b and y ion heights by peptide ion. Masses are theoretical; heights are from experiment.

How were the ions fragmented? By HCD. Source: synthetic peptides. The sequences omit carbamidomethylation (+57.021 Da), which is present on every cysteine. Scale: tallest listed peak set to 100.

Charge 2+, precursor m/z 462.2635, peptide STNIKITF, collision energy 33
166.086|100 (y1)
189.087|60 (b2)
267.134|39 (y2)
303.130|25 (b3)
380.218|3 (y3)
416.214|19 (b4)
508.313|48 (y4)
544.309|3 (b5)
621.397|18 (y5)
657.393|16 (b6)
735.440|18 (y6)
758.441|9 (b7)
836.488|2 (y7)

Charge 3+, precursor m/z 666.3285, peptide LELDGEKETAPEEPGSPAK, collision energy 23
243.134|30 (b2)
278.658|8 (y6 2+)
315.203|3 (y3)
356.218|4 (b3)
456.227|100 (y9 2+)
471.245|4 (b4)
491.746|7 (y10 2+)
508.251|4 (b9 2+)
543.769|11 (b10 2+)
556.309|24 (y6)
592.296|2 (b11 2+)
656.817|5 (b12 2+)
657.309|10 (b6)
670.838|3 (y13 2+)
685.352|7 (y7)
721.338|8 (b13 2+)
763.870|9 (y15 2+)
814.394|5 (y8)
821.384|20 (y16 2+)
877.926|62 (y17 2+)
911.447|37 (y9)
914.447|2 (b8)
942.447|7 (y18 2+)
982.484|2 (y10)
1015.494|4 (b9)
1086.531|36 (b10)
1441.669|2 (b13)

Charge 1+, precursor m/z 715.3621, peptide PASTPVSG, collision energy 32
163.071|5 (y2)
169.097|8 (b2)
256.129|18 (b3)
262.140|7 (y3)
357.177|62 (b4)
359.193|100 (y4)
454.230|9 (b5)
553.298|26 (b6)

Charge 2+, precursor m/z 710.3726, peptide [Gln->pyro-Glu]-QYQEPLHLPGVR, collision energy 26
175.119|12 (y1)
275.103|6 (b2)
331.209|4 (y3)
339.706|10 (y6 2+)
396.248|1 (y7 2+)
403.161|48 (b3)
428.262|100 (y4)
444.774|61 (y8 2+)
509.296|8 (y9 2+)
532.204|20 (b4)
541.346|39 (y5)
573.325|5 (y10 2+)
629.257|7 (b5)
678.405|33 (y6)
742.341|2 (b6)
791.489|6 (y7)
879.400|29 (b7)
888.541|54 (y8)
992.484|25 (b8)
1017.584|6 (y9)
1245.626|4 (b11)

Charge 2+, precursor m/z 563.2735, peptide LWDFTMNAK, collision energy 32
147.113|5 (y1)
218.150|5 (y2)
300.171|25 (b2)
332.193|16 (y3)
415.198|9 (b3)
463.233|12 (y4)
506.731|1 (y8 2+)
564.281|16 (y5)
711.349|26 (y6)
826.376|100 (y7)
1012.456|19 (y8)

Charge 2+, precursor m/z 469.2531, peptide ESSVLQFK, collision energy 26
147.113|8 (y1)
217.082|6 (b2)
268.166|1 (y4 2+)
294.181|29 (y2)
317.700|4 (y5 2+)
361.216|5 (y6 2+)
404.732|2 (y7 2+)
422.240|29 (y3)
535.324|100 (y4)
634.392|15 (y5)
721.424|29 (y6)
808.456|6 (y7)

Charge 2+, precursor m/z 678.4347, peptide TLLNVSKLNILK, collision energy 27
147.113|26 (y1)
215.139|44 (b2)
260.197|11 (y2)
328.223|9 (b3)
442.266|17 (b4)
514.827|15 (y9 2+)
541.334|10 (b5)
548.840|13 (b10 2+)
571.369|100 (y10 2+)
600.408|13 (y5)
815.535|59 (y7)
914.603|13 (y8)
983.588|12 (b9)
1028.646|43 (y9)
1096.672|18 (b10)
1141.730|40 (y10)
1209.757|19 (b11)

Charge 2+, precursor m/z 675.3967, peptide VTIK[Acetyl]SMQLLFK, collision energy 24
147.113|10 (y1)
201.123|19 (b2)
294.181|23 (y2)
314.207|2 (b3)
407.265|9 (y3)
472.268|1 (b8 2+)
484.313|18 (b4)
518.797|18 (y8 2+)
520.349|8 (y4)
571.345|3 (b5)
575.339|100 (y9 2+)
625.862|28 (y10 2+)
648.408|8 (y5)
702.385|2 (b6)
779.448|15 (y6)
830.444|3 (b7)
866.480|74 (y7)
943.528|6 (b8)
1036.586|55 (y8)
1056.612|6 (b9)
1149.670|25 (y9)
1203.681|3 (b10)
1250.718|3 (y10)

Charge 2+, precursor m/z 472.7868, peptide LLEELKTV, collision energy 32
118.086|14 (y1)
219.134|16 (y2)
227.175|100 (b2)
347.229|45 (y3)
356.218|22 (b3)
416.245|3 (y7 2+)
460.313|21 (y4)
485.261|13 (b4)
589.356|17 (y5)
598.345|2 (b5)
718.398|51 (y6)
827.487|3 (b7)
831.482|16 (y7)

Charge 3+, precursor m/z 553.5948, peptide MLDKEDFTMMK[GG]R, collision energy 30
175.119|19 (y1)
245.132|14 (b2)
274.652|5 (y3 2+)
340.173|10 (y4 2+)
360.159|4 (b3)
366.665|5 (b6 2+)
390.696|8 (y5 2+)
417.257|33 (y2)
440.199|3 (b7 2+)
464.231|2 (y6 2+)
490.723|6 (b8 2+)
548.297|96 (y3)
617.296|5 (b5)
650.313|14 (y9 2+)
679.338|100 (y4)
707.826|46 (y10 2+)
732.323|24 (b6)
764.368|43 (y11 2+)
780.385|40 (y5)
879.392|20 (b7)
927.454|8 (y6)
980.439|15 (b8)
1042.481|11 (y7)
1111.480|3 (b9)
1171.523|9 (y8)

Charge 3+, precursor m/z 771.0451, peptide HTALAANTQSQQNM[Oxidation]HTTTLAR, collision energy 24
175.119|10 (y1)
239.114|76 (b2)
310.151|14 (b3)
423.235|19 (b4)
494.272|14 (b5)
530.764|10 (y9 2+)
561.336|10 (y5)
565.309|5 (b6)
662.383|10 (y6)
702.338|14 (y12 2+)
766.368|24 (y13 2+)
780.400|5 (b8)
799.442|10 (y7)
873.913|10 (y15 2+)
909.432|33 (y16 2+)
944.950|29 (y17 2+)
946.477|10 (y8)
1001.492|24 (y18 2+)
1037.011|100 (y19 2+)
1060.520|14 (y9)
1069.008|10 (b20 2+)
1087.535|43 (y20 2+)
1403.670|5 (y12)

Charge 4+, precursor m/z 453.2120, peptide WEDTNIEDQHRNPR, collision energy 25
316.129|4 (b2)
340.191|2 (y5 2+)
351.172|2 (y8 3+)
388.867|6 (y9 3+)
404.220|13 (y6 2+)
431.156|2 (b3)
461.734|50 (y7 2+)
498.906|2 (y12 3+)
526.255|100 (y8 2+)
532.204|4 (b4)
541.921|1 (y13 3+)
582.797|23 (y9 2+)
639.819|6 (y10 2+)
646.247|8 (b5)
690.342|2 (y11 2+)
759.331|2 (b6)

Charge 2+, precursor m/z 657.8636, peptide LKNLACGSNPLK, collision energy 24
147.113|11 (y1)
242.186|37 (b2)
260.197|2 (y2)
356.229|12 (b3)
357.250|16 (y3)
469.313|11 (b4)
471.293|3 (y4)
528.269|4 (b10 2+)
537.274|3 (y10 2+)
540.350|12 (b5)
584.811|4 (b11 2+)
601.322|35 (y11 2+)
615.346|12 (y6)
700.381|7 (b6)
775.377|36 (y7)
844.435|4 (b8)
846.414|53 (y8)
958.477|15 (b9)
959.498|29 (y9)
1073.541|100 (y10)
1168.614|11 (b11)